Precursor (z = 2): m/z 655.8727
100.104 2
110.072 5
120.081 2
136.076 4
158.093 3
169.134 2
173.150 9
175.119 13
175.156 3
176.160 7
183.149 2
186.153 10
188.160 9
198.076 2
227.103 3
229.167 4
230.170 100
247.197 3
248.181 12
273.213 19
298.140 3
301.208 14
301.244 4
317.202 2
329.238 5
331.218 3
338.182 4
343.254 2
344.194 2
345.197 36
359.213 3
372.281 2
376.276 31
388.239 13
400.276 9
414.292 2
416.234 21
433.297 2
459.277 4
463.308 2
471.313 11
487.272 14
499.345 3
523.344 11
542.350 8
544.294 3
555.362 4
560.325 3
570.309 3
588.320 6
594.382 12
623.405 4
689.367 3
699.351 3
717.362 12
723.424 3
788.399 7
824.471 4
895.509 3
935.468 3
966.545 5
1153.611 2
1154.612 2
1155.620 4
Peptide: [TMT6plex]-DAATEAFK[TMT6plex]
Estimated probability: 99%
Runners-up: n/a
PTMs: a TMT 6/10/11-plex tag on the N-terminus and a TMT 6/10/11-plex tag on K8 | Chemical formula: C53[13C]8H97N11[15N]2O18 | Cleavages seen: 7 of 7 | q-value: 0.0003 | Observed mass: 1309.731 Da
Annotated peaks: intact tag 230.170 | b1 345.197 | y1 376.276 | b2 416.234 | b3 487.272 | a2 388.239 | y3 594.382 | b5 717.362 | y2 523.344 | b6 788.399 | b4 588.320 | y7 966.545 | a3 459.277 | y5 824.471 | y4 723.424 | b7 935.468 | y6 895.509 | b5-H2O 699.351 | a4 560.325 | b4-H2O 570.309 | a5 689.367 | immonium F 120.081 | a1 317.202

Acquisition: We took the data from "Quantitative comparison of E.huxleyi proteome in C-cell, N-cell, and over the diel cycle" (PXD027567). Sample organism: Emiliania huxleyi. Peptides were produced with trypsin as the protease. Instrument = Q Exactive HF; fragmentation = HCD.